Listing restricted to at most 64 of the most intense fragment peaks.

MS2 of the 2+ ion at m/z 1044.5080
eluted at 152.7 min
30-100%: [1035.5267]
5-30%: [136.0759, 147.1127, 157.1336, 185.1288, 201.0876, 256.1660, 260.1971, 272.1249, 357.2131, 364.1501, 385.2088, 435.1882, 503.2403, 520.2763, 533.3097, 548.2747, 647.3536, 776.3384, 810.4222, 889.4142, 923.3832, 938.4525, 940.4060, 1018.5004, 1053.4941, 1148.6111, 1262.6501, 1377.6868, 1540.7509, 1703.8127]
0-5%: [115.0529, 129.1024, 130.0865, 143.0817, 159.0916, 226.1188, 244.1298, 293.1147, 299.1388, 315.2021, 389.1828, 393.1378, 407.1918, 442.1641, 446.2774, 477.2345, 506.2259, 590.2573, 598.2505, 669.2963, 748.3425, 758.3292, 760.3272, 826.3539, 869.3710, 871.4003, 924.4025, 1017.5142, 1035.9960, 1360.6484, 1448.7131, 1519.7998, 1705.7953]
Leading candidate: IAAEYYDNLPQYNSWIK
Est. probability: 99%
Competing matches: nothing close
PTMs: none
Elemental formula: C98H138N22O29
Calculated monoisotopic mass: 2087.0000 Da
Explained intensity: 85%
Bonds covered: 14 of 16
Measured neutral mass: 2087.001 Da
Annotation: 147.1127 y1 | 260.1971 y2 | 446.2774 y3 | 533.3097 y4 | 647.3536 y5 | 810.4222 y6 | 1035.5267 y8 | 1148.6111 y9 | 1262.6501 y10 | 1377.6868 y11 | 1540.7509 y12 | 1703.8127 y13 | 185.1288 b2 | 256.1660 b3 | 385.2088 b4 | 548.2747 b5 | 826.3539 b7 | 940.4060 b8 | 1053.4941 b9 | 129.1024 y1-H2O | 130.0865 y1-NH3 | 1017.5142 y8-H2O | 1018.5004 y8-NH3 | 1360.6484 y11-NH3 | 923.3832 b8-NH3 | 157.1336 a2 | 357.2131 a4 | 520.2763 a5 | 1035.9960 precursor-NH3(2+) | 143.0817 AA internal | 201.0876 AE internal | 226.1188 PQ internal | 272.1249 AAE internal | 293.1147 EY internal | 364.1501 AEY internal | 389.1828 PQY internal | 393.1378 YDN internal | 435.1882 AAEY internal | 442.1641 YYD internal | 506.2259 YDNL internal | 590.2573 PQYNS internal | 776.3384 PQYNSW internal | 136.0759 imm. Y | 159.0916 imm. W

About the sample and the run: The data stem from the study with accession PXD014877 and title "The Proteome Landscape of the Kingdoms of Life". The sample: organism: Gallus gallus; fraction: high-pH fraction 7. Proteins were subjected to digestion with trypsin. Fragment spectra were generated by HCD and measured on Q Exactive.